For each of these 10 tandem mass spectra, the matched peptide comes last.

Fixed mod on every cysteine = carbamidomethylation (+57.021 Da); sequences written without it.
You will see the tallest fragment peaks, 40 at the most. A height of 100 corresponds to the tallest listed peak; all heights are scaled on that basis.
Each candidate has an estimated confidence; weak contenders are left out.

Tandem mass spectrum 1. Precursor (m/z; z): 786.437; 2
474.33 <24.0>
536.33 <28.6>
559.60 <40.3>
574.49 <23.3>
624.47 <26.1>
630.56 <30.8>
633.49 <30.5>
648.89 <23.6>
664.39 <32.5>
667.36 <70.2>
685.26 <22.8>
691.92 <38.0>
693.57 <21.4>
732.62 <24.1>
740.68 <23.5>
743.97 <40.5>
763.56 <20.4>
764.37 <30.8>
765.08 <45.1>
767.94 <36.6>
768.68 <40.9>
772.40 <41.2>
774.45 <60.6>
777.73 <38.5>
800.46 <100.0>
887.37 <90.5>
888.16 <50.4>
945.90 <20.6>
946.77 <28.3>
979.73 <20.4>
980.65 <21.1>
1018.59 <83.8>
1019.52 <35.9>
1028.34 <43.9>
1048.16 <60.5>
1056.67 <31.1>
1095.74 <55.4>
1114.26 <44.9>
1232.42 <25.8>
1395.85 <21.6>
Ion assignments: 800.46 (y7+), 887.37 (y8+), 1018.59 (y9+), 667.36 (b6-H2O+), 772.40 (b7+), 777.73 (precursor-H2O++), 1019.52 (y9+ iso1), 536.33 (b5-H2O+), 1232.42 (y11+), 574.49 (y5+), 685.26 (b6+ or y6-H2O+), 980.65 (b9-H2O+)
Peptide: ILLTIMSPEGQEIK
Confidence in the match: fairly confident
Competing matches: none found

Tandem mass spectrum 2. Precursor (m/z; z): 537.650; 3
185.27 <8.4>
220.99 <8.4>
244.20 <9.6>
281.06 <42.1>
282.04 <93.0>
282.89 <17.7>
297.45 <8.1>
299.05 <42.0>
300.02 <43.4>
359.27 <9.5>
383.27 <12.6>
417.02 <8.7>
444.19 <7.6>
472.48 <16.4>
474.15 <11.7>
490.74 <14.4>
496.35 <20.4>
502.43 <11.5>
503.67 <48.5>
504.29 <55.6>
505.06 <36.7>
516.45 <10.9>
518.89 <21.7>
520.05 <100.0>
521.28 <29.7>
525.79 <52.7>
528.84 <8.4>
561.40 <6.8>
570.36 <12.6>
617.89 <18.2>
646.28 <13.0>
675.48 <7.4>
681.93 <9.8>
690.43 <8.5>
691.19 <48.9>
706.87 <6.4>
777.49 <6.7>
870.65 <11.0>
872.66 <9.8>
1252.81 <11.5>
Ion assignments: 496.35 (b5+), 617.89 (b13-H2O++), 472.48 (y4+), 646.28 (y6+), 570.36 (b12++), 383.27 (b4+), 1252.81 (b13+), 244.20 (y2+), 359.27 (y3+), 185.27 (a2+), 297.45 (b6++), 444.19 (y9-H2O++), 675.48 (b14-H2O++), 561.40 (b12-H2O++), 777.49 (b8+)
Peptide: IVAVIPLATSSSLDPK
Confidence in the match: fairly confident
Competing matches: none found

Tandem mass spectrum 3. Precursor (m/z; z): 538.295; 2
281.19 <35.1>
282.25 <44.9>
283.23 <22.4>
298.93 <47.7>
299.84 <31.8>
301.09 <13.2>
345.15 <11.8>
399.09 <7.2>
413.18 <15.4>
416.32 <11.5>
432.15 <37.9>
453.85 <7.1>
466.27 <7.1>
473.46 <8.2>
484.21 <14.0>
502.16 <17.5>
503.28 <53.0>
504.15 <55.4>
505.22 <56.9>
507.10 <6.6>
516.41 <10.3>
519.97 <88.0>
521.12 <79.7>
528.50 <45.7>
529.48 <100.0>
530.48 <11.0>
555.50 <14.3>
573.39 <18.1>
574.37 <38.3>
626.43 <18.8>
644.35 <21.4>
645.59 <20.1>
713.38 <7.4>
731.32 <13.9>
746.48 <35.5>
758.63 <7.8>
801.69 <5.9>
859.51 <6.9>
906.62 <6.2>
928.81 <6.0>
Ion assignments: 529.48 (precursor-H2O++), 503.28 (y5+), 574.37 (y6+), 432.15 (y4+), 746.48 (y8+), 644.35 (b7+), 626.43 (b7-H2O+), 573.39 (b6+), 502.16 (b5+), 413.18 (b4-H2O+), 484.21 (b5-H2O+), 731.32 (b8+), 345.15 (y3+), 713.38 (b8-H2O+), 859.51 (y9+)
Peptide: TDLTAAASLGR
Confidence in the match: confident
Competing matches: none found

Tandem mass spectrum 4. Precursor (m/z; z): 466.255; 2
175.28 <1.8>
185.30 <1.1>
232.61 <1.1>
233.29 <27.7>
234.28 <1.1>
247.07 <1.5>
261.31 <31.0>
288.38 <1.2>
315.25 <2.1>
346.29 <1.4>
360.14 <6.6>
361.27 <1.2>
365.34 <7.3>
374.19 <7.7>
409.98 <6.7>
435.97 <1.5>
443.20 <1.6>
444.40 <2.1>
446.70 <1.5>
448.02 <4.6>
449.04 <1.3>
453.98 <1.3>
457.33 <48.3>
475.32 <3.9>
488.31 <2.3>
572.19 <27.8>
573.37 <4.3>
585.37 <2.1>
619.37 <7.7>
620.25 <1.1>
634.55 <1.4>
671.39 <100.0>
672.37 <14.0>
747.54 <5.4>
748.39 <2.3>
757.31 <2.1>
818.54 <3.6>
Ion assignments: 671.39 (y6+), 261.31 (b2+), 572.19 (y5+ or b5+), 233.29 (a2+), 672.37 (y6+ iso1), 409.98 (y7++), 475.32 (b4+), 818.54 (y7+), 757.31 (b7+)
Peptide: IFVDPQGR
Confidence in the match: confident
Competing matches: none found

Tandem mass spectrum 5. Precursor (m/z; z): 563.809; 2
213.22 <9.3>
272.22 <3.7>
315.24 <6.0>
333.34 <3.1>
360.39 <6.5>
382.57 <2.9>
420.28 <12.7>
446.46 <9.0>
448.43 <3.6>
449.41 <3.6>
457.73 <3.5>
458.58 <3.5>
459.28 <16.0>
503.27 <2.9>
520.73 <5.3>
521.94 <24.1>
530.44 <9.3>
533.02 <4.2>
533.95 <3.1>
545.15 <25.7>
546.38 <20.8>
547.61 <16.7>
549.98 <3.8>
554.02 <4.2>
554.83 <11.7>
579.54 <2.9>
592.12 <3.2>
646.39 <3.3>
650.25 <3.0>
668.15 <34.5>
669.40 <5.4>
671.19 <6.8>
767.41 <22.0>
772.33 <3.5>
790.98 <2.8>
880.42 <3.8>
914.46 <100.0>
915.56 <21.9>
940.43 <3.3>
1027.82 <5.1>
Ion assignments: 914.46 (y8+), 668.15 (y6+), 767.41 (y7+), 915.56 (y8+ iso1), 459.28 (b4+), 420.28 (y4+), 554.83 (precursor-H2O++), 213.22 (b2+), 360.39 (b3+), 315.24 (y3-H2O+), 457.73 (y8++), 333.34 (y3+), 503.27 (y5-H2O+)
Peptide: VLFVFTSADK
Confidence in the match: confident
Competing matches: none found

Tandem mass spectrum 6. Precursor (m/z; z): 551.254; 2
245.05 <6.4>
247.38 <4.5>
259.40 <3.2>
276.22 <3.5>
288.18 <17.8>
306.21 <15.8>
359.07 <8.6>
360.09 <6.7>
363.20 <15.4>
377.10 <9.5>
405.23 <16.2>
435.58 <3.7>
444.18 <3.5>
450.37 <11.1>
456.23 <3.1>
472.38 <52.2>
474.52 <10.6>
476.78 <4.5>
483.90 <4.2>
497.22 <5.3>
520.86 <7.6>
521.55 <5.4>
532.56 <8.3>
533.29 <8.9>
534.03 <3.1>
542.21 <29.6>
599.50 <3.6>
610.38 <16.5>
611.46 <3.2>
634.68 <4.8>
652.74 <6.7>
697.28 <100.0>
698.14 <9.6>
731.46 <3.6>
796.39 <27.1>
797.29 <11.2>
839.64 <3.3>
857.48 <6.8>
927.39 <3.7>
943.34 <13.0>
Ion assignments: 697.28 (y6+), 472.38 (y8++), 542.21 (precursor-H2O++), 796.39 (y7+), 288.18 (b3-H2O+), 610.38 (y5+), 405.23 (b4+), 306.21 (b3+), 363.20 (y3+), 943.34 (y8+), 797.29 (y7+ iso1), 450.37 (y4+), 698.14 (y6+ iso1), 927.39 (b9+), 276.22 (y2+), 611.46 (y5+ iso1)
Peptide: ASFVSCSSTR
Confidence in the match: confident
Competing matches: none found

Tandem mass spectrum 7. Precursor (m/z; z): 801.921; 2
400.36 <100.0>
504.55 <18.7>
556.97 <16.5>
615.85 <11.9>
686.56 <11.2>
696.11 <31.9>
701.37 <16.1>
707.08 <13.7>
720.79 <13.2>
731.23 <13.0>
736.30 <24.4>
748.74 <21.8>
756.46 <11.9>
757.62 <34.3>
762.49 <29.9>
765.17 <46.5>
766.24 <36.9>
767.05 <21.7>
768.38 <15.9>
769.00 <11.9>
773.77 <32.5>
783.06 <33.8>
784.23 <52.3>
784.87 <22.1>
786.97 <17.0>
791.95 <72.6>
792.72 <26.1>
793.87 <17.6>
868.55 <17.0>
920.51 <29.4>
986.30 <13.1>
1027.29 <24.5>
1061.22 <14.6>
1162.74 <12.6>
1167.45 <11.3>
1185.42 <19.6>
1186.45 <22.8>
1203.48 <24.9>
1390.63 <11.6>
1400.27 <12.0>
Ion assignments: 400.36 (y4+), 773.77 (y8+), 696.11 (y13++), 920.51 (y9+), 1203.48 (b11+), 1162.74 (y11+), 756.46 (y8-NH3+), 1390.63 (y13+)
Peptide: IVIDNQFNTSAPGVK
Confidence in the match: fairly confident
Competing matches: none found

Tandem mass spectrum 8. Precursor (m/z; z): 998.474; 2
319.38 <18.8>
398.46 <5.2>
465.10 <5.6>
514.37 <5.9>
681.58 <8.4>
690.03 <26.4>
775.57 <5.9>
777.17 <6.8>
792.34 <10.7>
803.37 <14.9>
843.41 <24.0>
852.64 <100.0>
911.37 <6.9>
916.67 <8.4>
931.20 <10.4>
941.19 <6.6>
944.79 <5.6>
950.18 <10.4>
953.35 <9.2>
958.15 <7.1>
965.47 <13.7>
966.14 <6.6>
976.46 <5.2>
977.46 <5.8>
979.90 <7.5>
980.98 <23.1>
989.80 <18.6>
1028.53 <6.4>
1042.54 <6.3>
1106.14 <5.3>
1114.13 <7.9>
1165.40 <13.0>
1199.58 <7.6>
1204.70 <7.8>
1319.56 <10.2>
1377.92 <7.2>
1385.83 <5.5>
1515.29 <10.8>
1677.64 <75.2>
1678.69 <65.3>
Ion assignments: 852.64 (y16++), 1677.64 (b15+), 1678.69 (b15+ iso1), 690.03 (y13++), 843.41 (y16-H2O++), 319.38 (y3+), 989.80 (precursor-H2O++), 803.37 (y15++), 792.34 (y8+), 1204.70 (b10+), 911.37 (b17++), 1028.53 (y10-NH3+), 514.37 (y10-H2O++)
Peptide: YEVPESVFPRPSSSDGSR
Confidence in the match: fairly confident
Competing matches: none found

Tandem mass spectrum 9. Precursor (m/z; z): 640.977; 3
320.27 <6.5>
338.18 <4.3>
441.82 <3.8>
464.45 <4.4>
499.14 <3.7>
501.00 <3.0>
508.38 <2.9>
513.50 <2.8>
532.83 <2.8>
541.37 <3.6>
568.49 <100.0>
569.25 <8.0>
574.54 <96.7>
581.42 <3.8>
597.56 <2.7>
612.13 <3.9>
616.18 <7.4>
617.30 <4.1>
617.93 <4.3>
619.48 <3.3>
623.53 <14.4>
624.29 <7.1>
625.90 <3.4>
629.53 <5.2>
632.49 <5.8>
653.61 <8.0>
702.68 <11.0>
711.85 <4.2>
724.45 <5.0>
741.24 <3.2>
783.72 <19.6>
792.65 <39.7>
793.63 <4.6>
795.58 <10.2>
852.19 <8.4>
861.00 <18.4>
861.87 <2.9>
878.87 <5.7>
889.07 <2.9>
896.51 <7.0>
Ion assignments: 568.49 (y15-H2O+++), 574.54 (y15+++), 792.65 (y14++), 783.72 (y14-H2O++ or y14-NH3++), 861.00 (y15++), 623.53 (y5+), 702.68 (y13-NH3++), 795.58 (y7+), 852.19 (y15-H2O++), 653.61 (y12++), 616.18 (b5+), 896.51 (y8+), 320.27 (b3-H2O+), 724.45 (y6+), 338.18 (b3+), 513.50 (b9++)
Peptide: SIHYDSNAHTATVTFEK
Confidence in the match: confident
Competing matches: none found

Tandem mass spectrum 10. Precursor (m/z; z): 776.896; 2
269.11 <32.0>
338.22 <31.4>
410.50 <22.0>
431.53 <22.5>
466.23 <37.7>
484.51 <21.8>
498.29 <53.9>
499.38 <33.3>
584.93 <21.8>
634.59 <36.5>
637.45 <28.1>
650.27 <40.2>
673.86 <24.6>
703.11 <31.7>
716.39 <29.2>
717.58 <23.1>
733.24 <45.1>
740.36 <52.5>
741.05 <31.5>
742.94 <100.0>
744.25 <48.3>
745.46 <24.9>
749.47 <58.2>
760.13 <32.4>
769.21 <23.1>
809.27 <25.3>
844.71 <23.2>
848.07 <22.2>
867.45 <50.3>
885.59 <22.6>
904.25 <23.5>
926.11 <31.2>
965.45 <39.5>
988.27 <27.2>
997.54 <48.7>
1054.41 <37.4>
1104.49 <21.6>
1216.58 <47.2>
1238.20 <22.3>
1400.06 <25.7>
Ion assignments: 749.47 (y6+), 997.54 (y8+), 650.27 (y5+), 466.23 (y3+), 1054.41 (y9+), 703.11 (b8+), 338.22 (y2+), 885.59 (b10-H2O+)
Peptide: AAGDIAGM[Oxidation]TVALQYR
Confidence in the match: confident
Competing matches: none found

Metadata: Taxon: Serendipita vermifera MAFF 305830. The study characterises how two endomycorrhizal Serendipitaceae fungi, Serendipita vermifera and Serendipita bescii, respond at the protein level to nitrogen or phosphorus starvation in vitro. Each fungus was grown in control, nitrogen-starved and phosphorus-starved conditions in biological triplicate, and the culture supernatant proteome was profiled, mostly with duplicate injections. Fungal material lysed in SDS buffer, proteins TCA-precipitated, denatured, reduced and trypsin-digested; peptides analysed by two-dimensional LC-MS/MS on an LTQ Orbitrap. Peptides were generated by digestion with trypsin. MS2 resolution: low (0.5 m/z tolerance).